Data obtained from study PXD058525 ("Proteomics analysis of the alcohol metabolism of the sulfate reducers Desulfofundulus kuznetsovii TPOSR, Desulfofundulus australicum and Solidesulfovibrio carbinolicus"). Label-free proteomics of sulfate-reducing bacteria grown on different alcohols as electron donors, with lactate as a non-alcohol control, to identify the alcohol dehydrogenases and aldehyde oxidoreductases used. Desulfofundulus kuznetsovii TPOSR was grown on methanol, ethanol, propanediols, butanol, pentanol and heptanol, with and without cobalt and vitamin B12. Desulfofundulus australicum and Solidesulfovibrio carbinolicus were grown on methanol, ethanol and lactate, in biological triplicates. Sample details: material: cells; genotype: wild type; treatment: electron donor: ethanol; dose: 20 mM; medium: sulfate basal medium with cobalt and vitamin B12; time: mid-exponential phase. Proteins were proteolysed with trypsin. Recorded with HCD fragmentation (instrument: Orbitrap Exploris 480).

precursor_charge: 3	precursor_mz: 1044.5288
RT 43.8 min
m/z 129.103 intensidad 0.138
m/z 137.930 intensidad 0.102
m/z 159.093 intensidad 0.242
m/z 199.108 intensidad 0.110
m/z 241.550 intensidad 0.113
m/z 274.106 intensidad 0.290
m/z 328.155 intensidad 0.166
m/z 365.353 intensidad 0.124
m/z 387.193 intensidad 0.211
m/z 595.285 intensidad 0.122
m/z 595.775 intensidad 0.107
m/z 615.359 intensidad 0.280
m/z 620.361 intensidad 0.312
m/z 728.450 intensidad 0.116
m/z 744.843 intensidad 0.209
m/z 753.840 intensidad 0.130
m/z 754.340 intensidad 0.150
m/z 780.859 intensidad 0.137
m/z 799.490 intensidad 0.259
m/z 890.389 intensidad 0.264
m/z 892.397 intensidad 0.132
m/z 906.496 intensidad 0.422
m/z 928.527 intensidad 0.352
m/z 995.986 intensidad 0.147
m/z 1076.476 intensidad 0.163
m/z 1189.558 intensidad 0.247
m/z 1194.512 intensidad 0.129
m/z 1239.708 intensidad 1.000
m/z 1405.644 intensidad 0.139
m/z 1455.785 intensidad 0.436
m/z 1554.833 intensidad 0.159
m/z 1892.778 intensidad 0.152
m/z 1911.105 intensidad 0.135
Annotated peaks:
ion	m/z
imm. W	159.093
TP internal	199.108
TAVD internal	387.193
b10++	595.285
y6	615.359
y12++	620.361
y7	728.450
b13-H2O++	744.843
b13++	753.840
b13++ 13C	754.340
b14-NH3++	780.859
y8	799.490
b8	890.389
y9	928.527
b9	1076.476
b10	1189.558
y12	1239.708
b12	1405.644
y14	1455.785
y15	1554.833
Match: FGRDPEGMWLSETAVDTPTLEALAQAGIR
Confidence: highly likely, 90%
Chemical formula: C137H215N37O45S
Explained intensity: 70%
Bonds covered: 12 of 28
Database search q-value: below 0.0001
Precursor neutral mass: 3130.565 Da
Order taken from the database: F1-M8, S11-E12, D16-T17, P18-L20, A24-R29